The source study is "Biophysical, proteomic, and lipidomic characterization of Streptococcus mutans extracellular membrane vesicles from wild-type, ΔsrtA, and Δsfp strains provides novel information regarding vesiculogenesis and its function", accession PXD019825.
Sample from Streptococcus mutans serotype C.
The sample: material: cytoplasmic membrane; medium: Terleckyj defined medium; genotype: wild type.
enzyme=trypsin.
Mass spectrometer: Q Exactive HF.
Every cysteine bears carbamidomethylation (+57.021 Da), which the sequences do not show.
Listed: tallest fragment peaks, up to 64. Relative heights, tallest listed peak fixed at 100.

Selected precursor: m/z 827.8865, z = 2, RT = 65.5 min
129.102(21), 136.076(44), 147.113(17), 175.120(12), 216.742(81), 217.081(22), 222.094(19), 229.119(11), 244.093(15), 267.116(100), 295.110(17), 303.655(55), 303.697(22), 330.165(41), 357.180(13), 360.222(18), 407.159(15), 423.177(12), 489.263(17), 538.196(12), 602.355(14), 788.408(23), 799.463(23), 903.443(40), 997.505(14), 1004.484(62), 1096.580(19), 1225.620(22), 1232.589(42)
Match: MYQDLTDADIEAAAK
How sure: very high
Runners-up: none found
Modified residues: none
Formula: C70H111N17O27S
Theoretical neutral mass: 1653.7556 Da
Protein: ABC transporter ATP-binding protein (IGS65_005300, A0AAX1JZM0)
Protein positions: 437-451
Protein's organism: Streptococcus mutans
Residues the ladder does not order: M1-Y2, A8-D9
Peak annotations:
267.116 a2
1004.484 y10
136.076 immonium Y
1232.589 y12
330.165 internal-DLT
903.443 y9
788.408 y8
217.081 internal-TD
129.102 y1-H2O
360.222 y4
489.263 y5
295.110 b2
147.113 y1
244.093 internal-QD
602.355 y6
538.196 b4
423.177 b3
229.119 internal-DL